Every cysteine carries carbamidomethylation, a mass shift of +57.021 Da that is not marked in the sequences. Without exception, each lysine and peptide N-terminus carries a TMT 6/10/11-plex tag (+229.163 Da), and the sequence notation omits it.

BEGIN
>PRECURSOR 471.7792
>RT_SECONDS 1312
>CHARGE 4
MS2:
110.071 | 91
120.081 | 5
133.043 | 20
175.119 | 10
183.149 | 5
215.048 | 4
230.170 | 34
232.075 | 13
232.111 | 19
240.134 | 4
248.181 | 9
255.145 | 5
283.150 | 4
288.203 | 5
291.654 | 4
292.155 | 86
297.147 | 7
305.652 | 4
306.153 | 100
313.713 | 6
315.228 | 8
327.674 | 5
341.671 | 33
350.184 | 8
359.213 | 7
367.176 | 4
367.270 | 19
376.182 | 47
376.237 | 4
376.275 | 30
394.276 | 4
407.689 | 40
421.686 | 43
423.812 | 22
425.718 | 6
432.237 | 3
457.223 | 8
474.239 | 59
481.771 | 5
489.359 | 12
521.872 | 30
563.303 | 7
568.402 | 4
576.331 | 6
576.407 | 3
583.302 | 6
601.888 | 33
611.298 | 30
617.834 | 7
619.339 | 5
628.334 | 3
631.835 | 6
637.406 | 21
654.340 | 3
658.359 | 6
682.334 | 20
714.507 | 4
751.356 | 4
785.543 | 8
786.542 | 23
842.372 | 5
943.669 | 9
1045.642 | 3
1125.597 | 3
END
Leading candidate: EDHACVPLKK, probability 99%
Mods: only the fixed ones
Molecular formula: C75[13C]12H145N18[15N]3O22S
Monoisotopic mass: 1883.0907 Da
Explained intensity: 62%
Measured neutral mass: 1883.088 Da
Residues whose order the peaks leave open: none
Annotated peaks: 110.071 imm. H | 133.043 imm. C(cam) | 230.170 intact tag | 232.075 int. AC | 297.147 b3-H2O++ | 306.153 b3++ | 315.228 y4+++ | 341.671 b4++ | 359.213 b1 | 367.270 y2++ | 376.275 y1 | 421.686 b5++ | 423.812 y3++ | 474.239 b2 | 521.872 y5++ | 568.402 int. PLK | 583.302 a3 | 601.888 y6++ | 611.298 b3 | 637.406 y7++ | 654.340 a4 | 682.334 b4 | 842.372 b5 | 943.669 y4

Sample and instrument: The sample analysed here came from Eriocheir sinensis. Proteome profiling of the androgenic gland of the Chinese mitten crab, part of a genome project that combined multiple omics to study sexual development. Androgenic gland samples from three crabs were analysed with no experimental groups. The sample: material: androgenic gland. The protein sample was treated with trypsin for digestion. Spectra were recorded on Q Exactive HF using HCD fragmentation.